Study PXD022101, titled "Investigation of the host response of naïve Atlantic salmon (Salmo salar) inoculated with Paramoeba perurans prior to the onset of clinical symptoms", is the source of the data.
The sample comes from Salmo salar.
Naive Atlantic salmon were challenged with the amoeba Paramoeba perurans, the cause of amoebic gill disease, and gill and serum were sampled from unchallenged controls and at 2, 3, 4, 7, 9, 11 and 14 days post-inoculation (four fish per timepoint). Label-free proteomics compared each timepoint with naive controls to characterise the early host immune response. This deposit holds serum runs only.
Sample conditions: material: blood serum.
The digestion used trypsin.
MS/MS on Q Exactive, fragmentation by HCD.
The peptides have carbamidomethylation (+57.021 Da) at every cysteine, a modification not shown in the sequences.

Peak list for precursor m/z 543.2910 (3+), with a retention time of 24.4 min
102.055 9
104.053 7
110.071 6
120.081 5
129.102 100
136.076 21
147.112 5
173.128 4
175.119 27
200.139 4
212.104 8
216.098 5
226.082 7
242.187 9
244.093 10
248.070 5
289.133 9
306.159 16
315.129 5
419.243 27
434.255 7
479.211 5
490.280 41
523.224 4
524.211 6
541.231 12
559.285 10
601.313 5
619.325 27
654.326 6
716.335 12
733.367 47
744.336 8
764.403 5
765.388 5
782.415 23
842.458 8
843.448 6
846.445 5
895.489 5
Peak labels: 175.119 [y1] | 306.159 [y2] | 419.243 [y3] | 490.280 [y4] | 619.325 [y5] | 733.367 [y6] | 846.445 [y7] | 242.187 [b2] | 782.415 [b8] | 289.133 [y2-NH3] | 601.313 [y5-H2O] | 716.335 [y6-NH3] | 764.403 [b8-H2O] | 765.388 [b8-NH3] | 212.104 [int PN] | 216.098 [int TN] | 226.082 [int NE-H2O] | 244.093 [int NE] | 315.129 [int NEA] | 102.055 [immonium E] | 104.053 [immonium M]
Possible sequences:
* IKPNGGTNINEALMR	very high
Monoisotopic mass: 1626.8512 Da
Precursor error: -0.0 ppm
Share of listed intensity explained: 58%
Neutral mass: 1626.851 Da
Stretches of unproven order: I1-K2, P3-N8